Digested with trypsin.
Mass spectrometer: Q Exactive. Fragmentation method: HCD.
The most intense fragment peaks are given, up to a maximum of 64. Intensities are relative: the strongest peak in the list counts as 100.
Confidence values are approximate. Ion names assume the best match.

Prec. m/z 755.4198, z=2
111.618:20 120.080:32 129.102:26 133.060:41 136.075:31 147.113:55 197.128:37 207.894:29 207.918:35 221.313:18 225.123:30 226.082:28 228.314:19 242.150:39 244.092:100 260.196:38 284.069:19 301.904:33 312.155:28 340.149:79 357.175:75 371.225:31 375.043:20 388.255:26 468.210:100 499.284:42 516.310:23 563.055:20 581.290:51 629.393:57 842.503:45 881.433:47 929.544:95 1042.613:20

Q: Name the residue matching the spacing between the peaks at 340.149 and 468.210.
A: A gap of 128.061 fits glutamine (Q), residue mass 128.059.

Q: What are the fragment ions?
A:
ion	m/z
y1	147.113
y2	260.196
y3	388.255
y4	516.310
y5	629.393
y7	842.503
y8	929.544
y9	1042.613
b2	225.123
b3	340.149
b4	468.210
b5	581.290
b8	881.433
y1-H2O	129.102
y3-NH3	371.225
y4-NH3	499.284
a2	197.128
a3	312.155
internal QL	242.150
internal DQ	244.092
internal IDQ	357.175

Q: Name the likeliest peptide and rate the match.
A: [Gln->pyro-Glu]-QIDQLSNVLQQLK (0.99)

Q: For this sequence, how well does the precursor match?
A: Since the calculated m/z is 755.4172, the error works out to +3.4 ppm.

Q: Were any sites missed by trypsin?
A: No.